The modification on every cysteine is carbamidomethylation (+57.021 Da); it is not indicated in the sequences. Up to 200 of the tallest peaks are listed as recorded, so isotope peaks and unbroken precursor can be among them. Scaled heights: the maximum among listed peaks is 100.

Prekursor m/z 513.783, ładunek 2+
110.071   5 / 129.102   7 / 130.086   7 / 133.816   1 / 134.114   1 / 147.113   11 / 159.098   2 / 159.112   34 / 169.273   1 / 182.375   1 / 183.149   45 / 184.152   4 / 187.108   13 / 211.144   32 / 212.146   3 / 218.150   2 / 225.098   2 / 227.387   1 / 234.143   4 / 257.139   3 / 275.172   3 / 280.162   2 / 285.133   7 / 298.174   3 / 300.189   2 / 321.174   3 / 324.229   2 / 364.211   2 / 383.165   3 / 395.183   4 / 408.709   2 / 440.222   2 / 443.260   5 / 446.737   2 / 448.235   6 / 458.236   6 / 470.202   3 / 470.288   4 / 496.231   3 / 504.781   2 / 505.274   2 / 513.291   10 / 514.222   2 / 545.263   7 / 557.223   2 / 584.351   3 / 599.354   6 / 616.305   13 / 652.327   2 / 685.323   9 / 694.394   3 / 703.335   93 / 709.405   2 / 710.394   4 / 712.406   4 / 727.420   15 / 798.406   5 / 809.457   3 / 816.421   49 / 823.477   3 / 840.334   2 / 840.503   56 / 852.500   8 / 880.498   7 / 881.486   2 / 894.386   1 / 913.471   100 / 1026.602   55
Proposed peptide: LPISASHSSK
Confidence in the match: 99%
Chemical formula: C44H75N13O15; Monoisotopic mass: 1025.5506 Da; Share of listed intensity explained: 60%; Cleavages seen: 9 of 9; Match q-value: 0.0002; Residues whose order the peaks leave open: none
Marked peaks:
- Imm-H, 110.07
- y1-H2O, 129.10
- y1-NH3, 130.09
- y1, 147.11
- a2, 183.15
- a2 isotope, 184.15
- b2, 211.14
- b2 isotope, 212.15
- int SH, 225.10
- y2, 234.14
- int PIS, 298.17
- y3, 321.17
- b3, 324.23
- int SASH, 383.17
- y8++, 408.71
- y4-H2O, 440.22
- y9-H2O++, 448.24
- y4, 458.24
- precursor-H2O++, 504.78
- precursor-NH3++, 505.27
- y5, 545.26
- y6, 616.31
- y7-H2O, 685.32
- y7, 703.34
- y8-H2O, 798.41
- y8, 816.42
- y9, 913.47
Likely interfering peptide: SVLQRPAGAK [z=2] - b2 187.11, y2 218.15, y3 275.17, b3 300.19, y5 443.26, b5 584.35, y7 727.42, b8 809.46, y8 840.50, b9 880.50

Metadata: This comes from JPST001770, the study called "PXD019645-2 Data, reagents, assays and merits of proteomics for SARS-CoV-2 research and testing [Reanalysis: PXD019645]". The proteins had been digested by trypsin. Instrument of acquisition: Orbitrap Fusion Lumos.